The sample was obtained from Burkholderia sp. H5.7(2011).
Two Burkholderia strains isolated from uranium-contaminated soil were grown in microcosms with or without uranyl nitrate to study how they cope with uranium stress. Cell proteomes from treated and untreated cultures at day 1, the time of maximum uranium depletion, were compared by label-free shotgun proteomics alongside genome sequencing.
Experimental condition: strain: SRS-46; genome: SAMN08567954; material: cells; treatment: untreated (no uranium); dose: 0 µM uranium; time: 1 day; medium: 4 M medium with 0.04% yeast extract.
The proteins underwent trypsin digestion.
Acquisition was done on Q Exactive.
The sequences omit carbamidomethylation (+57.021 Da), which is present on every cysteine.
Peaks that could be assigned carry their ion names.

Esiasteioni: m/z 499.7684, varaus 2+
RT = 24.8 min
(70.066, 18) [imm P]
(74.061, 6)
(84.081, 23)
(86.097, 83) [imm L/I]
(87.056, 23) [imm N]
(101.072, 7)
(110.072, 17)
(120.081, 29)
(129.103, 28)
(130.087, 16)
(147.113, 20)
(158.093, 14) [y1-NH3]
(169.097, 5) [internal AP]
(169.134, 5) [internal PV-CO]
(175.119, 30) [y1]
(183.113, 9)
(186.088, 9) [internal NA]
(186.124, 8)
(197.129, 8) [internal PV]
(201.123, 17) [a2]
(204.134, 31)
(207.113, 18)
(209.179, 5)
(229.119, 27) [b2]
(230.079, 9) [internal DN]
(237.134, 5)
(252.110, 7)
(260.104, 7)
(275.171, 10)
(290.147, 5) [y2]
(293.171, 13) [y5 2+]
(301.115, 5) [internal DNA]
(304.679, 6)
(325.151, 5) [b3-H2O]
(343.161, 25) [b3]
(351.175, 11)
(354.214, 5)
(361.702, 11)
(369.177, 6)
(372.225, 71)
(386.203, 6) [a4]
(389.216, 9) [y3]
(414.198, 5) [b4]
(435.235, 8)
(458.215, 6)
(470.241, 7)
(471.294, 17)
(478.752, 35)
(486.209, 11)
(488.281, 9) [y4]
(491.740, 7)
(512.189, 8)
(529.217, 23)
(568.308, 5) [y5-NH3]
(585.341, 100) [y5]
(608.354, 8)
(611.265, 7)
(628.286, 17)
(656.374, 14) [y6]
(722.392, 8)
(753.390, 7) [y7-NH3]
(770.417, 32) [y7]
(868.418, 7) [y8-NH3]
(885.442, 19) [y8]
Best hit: LDNAPVVDR
ID confidence: firm, 99%
PTMs: none
Formula: C42H71N13O15
Precursor mass error: +3.0 ppm
Intensity explained: 50%
Cleavages seen: 8 of 8
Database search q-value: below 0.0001
Residues whose order the peaks leave open: none